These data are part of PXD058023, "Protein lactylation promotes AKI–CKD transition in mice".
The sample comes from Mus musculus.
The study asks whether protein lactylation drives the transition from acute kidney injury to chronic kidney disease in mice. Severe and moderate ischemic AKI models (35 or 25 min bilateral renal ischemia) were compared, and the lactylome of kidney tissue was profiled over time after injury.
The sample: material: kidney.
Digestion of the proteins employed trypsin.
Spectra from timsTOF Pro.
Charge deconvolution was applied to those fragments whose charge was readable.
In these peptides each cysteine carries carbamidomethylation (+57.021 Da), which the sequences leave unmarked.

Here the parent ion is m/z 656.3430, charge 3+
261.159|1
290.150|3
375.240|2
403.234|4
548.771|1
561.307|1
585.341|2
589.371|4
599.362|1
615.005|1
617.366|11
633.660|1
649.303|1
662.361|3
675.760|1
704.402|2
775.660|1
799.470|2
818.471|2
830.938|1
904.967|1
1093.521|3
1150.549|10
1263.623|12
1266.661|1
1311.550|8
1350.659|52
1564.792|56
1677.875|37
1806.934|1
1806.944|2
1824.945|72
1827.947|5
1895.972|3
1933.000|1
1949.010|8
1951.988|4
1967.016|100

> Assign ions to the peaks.
y5+	662.361
y6+	818.471
y8+	1093.521
y9+	1150.549
y10+	1263.623
y11+	1350.659
y12+	1564.792
y13+	1677.875
y14+	1824.945
y15+	1895.972
b3+	290.150
b4+	403.234
b5+	617.366
b6+	704.402
y14-H2O+	1806.934
b7-H2O+	799.470
a4+	375.240
a5+	589.371
prec+	1967.016
FL internal	261.159

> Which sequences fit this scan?
AAFLK(hib)SIGCDRPINYR
Est. probability: 90%

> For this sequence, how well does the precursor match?
From the calculated m/z, 656.3438, an error of -1.2 ppm follows.

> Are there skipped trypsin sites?
There are none.

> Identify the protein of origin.
Prostaglandin reductase-3 (Ptgr3, Q8BGC4), residues 210 to 225.

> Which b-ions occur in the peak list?
b3, b4, b5 and b6.